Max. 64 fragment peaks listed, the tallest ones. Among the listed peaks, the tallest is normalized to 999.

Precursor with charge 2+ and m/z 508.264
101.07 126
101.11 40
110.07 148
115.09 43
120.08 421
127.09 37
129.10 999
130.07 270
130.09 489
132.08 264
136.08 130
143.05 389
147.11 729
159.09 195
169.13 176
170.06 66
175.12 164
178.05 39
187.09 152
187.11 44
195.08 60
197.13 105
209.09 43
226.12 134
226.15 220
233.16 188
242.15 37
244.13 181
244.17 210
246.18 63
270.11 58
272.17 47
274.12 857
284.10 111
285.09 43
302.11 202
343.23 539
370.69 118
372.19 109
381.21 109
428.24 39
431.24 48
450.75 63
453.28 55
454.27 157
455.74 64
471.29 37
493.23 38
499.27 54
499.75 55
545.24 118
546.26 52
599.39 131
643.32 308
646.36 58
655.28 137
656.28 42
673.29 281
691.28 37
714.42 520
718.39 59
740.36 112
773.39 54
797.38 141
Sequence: DWDKQPVK - 0.99
Modifications: none | Calculated mass: 1014.5134 Da | Matched intensity: 60% | Bond coverage: 7 of 7 | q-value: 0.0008 | Species: Homo sapiens | Cleavage: one end was not made by the enzyme | Residues the ladder does not order: none
Fragment ions:
m/z 101.07: imm. Q
m/z 101.11: imm. K
m/z 129.10: y1-H2O
m/z 130.09: y1-NH3
m/z 147.11: y1
m/z 159.09: imm. W
m/z 169.13: int. PV-CO
m/z 197.13: int. PV
m/z 226.12: int. QP
m/z 244.13: int. DK
m/z 246.18: y2
m/z 274.12: a2
m/z 284.10: b2-H2O
m/z 302.11: b2
m/z 343.23: y3
m/z 372.19: int. DKQ
m/z 450.75: y7²⁺
m/z 453.28: y4-H2O
m/z 454.27: y4-NH3
m/z 471.29: y4
m/z 499.75: precursor-NH3²⁺
m/z 545.24: b4
m/z 599.39: y5
m/z 655.28: b5-H2O
m/z 673.29: b5
m/z 714.42: y6

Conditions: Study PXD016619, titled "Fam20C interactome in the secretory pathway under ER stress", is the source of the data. The sample derives from Homo sapiens. Conditions of this sample: strain: HepG2; material: cells; genotype: FLAG-tagged Fam20C overexpression; extract: anti-FLAG immunoprecipitation, in-gel digest. The protease used was trypsin. For these measurements the instrument was Q Exactive and fragmentation was done by HCD.